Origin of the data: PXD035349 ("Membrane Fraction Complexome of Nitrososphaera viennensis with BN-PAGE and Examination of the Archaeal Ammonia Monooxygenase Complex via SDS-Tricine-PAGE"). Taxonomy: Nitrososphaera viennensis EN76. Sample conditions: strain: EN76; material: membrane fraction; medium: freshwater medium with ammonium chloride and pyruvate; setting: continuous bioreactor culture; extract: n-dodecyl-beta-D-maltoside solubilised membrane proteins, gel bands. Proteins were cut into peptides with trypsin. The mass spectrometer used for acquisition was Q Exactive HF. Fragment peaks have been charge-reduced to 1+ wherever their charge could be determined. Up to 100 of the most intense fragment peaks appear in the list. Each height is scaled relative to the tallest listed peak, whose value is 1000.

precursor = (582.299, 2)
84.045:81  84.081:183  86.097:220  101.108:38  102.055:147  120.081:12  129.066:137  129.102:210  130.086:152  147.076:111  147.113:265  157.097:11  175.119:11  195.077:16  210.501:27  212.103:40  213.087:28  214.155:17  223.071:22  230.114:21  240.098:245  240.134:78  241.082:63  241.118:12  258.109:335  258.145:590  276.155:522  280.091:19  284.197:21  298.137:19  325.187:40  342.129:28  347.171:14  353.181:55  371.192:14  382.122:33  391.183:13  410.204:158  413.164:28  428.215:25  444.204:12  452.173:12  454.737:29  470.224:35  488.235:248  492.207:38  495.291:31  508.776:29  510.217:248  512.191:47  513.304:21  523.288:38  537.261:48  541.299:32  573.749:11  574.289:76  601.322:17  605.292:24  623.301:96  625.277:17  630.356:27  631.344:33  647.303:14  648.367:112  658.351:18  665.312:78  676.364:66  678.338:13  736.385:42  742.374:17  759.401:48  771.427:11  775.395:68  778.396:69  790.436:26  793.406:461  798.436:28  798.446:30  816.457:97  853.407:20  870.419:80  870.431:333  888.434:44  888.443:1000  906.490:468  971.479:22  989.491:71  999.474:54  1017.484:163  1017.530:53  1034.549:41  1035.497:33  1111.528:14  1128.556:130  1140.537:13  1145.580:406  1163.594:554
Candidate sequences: {"EQIGLIPDEK, carrying a sodium ion in place of a proton (+21.982 Da) at an undetermined site": "90%"}
Marked peaks: imm(E-H2O) 84.05; imm(K-NH3) 84.08; imm(L/I) 86.10; imm(K) 101.11; a1+ 102.06; y1-H2O+ 129.10; y1-NH3+ 130.09; y1+ 147.11; a2+ 230.11; b2-H2O+ 240.10; b2-NH3+ 241.08; b2+ 258.11; y2-H2O+ 258.15; y2+ 276.16; IGL internal 284.20; b3-H2O+ 353.18; b3+ 371.19; b4-H2O+ 410.20; y3+ 413.16; b4+ 428.22; y4-H2O+ 492.21; y9-H2O++ 508.78; y4+ 510.22; a5+ 513.30; b5-H2O+ 523.29; b5+ 541.30; y5-H2O+ 605.29; y5+ 623.30; y6+ 736.39; y7-H2O+ 775.40; y7+ 793.41; b8-H2O+ 870.43; b8+ 888.44; y8+ 906.49; a9+ 989.49; b9-H2O+ 999.47; b9+ 1017.48; y9-NH3+ 1017.53; y9+ 1034.55; precursor+ 1163.59